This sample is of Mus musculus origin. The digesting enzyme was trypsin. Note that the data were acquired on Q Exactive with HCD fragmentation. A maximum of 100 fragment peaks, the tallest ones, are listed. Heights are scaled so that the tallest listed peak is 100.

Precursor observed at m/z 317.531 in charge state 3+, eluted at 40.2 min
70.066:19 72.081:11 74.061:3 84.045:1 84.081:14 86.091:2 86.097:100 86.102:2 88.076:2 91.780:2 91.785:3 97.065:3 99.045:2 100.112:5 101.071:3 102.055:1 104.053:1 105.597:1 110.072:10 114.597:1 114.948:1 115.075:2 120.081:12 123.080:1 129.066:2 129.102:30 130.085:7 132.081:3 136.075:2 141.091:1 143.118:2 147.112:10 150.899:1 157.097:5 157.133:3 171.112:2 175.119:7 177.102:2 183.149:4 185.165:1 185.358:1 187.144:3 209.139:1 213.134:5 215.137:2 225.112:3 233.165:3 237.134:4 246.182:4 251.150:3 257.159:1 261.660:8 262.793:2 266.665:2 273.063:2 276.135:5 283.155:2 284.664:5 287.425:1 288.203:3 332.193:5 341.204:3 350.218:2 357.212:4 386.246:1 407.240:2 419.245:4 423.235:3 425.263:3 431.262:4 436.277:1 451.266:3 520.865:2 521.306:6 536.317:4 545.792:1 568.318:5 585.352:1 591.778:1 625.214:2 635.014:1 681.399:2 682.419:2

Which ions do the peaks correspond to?
72.081 (immonium V) | 74.061 (y1^2) | 84.045 (immonium Q-NH3) | 84.081 (immonium K-NH3) | 86.097 (immonium L/I) | 101.071 (immonium Q) | 110.072 (immonium H) | 129.102 (y1-H2O) | 130.085 (y1-NH3) | 143.118 (a2) | 147.112 (y1) | 157.097 (int. GV) | 171.112 (b2) | 209.139 (int. HV-CO) | 237.134 (int. HV) | 251.150 (int. LH) | 257.159 (y2-H2O) | 284.664 (y5^2) | 332.193 (y3) | 341.204 (y6^2) | 350.218 (int. VLH) | 407.240 (int. GVLH) | 419.245 (y8^2) | 431.262 (y4) | 568.318 (y5) | 681.399 (y6)

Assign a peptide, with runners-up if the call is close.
{"LGVLHVGQK": "almost certain"}

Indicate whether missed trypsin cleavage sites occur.
No, none.

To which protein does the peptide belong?
Phosphatidylinositol-3-phosphatase SAC1 (Sacm1l, Q9EP69), residues 415 to 423.